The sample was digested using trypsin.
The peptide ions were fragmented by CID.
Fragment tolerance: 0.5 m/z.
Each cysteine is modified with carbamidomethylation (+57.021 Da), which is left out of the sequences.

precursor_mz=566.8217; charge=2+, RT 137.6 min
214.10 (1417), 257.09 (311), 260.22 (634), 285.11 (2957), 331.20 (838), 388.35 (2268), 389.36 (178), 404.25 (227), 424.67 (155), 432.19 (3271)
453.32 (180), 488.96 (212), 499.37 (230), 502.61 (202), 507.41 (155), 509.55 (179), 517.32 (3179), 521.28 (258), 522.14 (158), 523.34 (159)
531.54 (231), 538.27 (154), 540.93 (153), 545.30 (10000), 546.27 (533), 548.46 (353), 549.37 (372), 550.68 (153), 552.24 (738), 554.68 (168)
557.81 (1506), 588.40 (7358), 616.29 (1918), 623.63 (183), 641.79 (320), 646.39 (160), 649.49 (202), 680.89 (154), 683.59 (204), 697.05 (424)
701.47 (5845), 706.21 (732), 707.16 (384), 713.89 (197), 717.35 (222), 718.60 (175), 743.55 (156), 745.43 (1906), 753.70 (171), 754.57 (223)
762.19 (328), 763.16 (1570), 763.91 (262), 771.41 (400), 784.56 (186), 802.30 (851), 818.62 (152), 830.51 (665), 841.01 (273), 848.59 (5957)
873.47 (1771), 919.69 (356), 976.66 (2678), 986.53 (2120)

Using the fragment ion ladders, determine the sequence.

The precursor ion (m/z 566.8217, charge 2+) has a neutral mass of 1131.629 Da.

y-ion ladder, read starting at the C-terminus, from H2O plus a proton (19.018):
y2 260.22: +241.20 = a gap that may be K/Q + L/I (this step gives no order)
y3 331.20: +70.98 = A
y4 388.35: +57.15 = G
y5 517.32: +128.97 = E
y6 588.40: +71.08 = A
y7 701.47: +113.07 = L/I
y8 848.59: +147.12 = F
y9 919.69: +71.10 = A
y10 976.66: +56.97 = G
Step from the last y ion to MH+: 155.98 = a gap that may be R, or G + V (this step gives no order)

b series, N-terminal end first, starting from the mass of a proton (1.007):
b2 214.10: +213.09 = a gap that may be G + R, or N + V (this step gives no order)
b3 285.11: +71.01 = A
b4 432.19: +147.08 = F
b5 545.30: +113.11 = L/I
b6 616.29: +70.99 = A
b7 745.43: +129.14 = E
b8 802.30: +56.87 = G
b9 873.47: +71.17 = A
b10 986.53: +113.06 = L/I
The last b ion falls 128.10 short of MH+ minus water, which corresponds to K/Q

That gives [155.98]GAFLAEGAL(K/Q); these steps do not settle the rest. Read L as L or I.

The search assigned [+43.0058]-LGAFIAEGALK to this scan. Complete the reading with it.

[+43.0058]-L weighs 156.090, for the gap of 155.98.
Total: 1131.629 Da calculated, 1131.629 Da from the precursor.

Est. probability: 90%
Fragment annotation: 545.30 b5; 588.40 y6; 848.59 y8; 701.47 y7; 432.19 b4; 517.32 y5; 285.11 b3; 976.66 y10; 388.35 y4; 986.53 b10; 616.29 b6; 745.43 b7; 873.47 b9; 557.81 prec-H2O++; 214.10 b2; 802.30 b8; 331.20 y3; 830.51 y8-H2O; 260.22 y2; 546.27 b5 13C; 919.69 y9; 257.09 a3; 499.37 y5-H2O; 404.25 a4; 488.96 y10++; 389.36 y4 13C